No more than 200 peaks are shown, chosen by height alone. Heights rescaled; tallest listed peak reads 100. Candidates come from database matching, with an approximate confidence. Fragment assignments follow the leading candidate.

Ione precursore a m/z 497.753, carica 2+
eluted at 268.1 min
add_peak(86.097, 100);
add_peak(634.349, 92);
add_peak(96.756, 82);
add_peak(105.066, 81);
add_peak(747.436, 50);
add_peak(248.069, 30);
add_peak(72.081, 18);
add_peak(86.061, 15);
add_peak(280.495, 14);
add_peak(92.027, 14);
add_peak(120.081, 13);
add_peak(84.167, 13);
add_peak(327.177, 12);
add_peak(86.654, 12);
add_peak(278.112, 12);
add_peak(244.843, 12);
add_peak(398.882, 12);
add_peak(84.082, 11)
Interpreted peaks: 86.097 [Imm-L/I], 248.069 [b2], 634.349 [y6], 747.436 [y7]
Hits:
  SC(cam)LGITSTR (prob. 0.90)
Molecular formula: C39H71N13O15S
Monoisotopic mass: 993.4913 Da
Matched intensity: 46%
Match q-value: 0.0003
Source protein: Stereocilin LRR domain-containing protein (TRIADDRAFT_63672, B3RPN8)
Measured neutral mass: 993.491 Da

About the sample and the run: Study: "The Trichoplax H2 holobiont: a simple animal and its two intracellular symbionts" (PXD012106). The sample was prepared from Trichoplax sp. H2. Conditions of this sample: material: whole animals. The protease here was trypsin. Spectra from Q Exactive, fragmentation method HCD.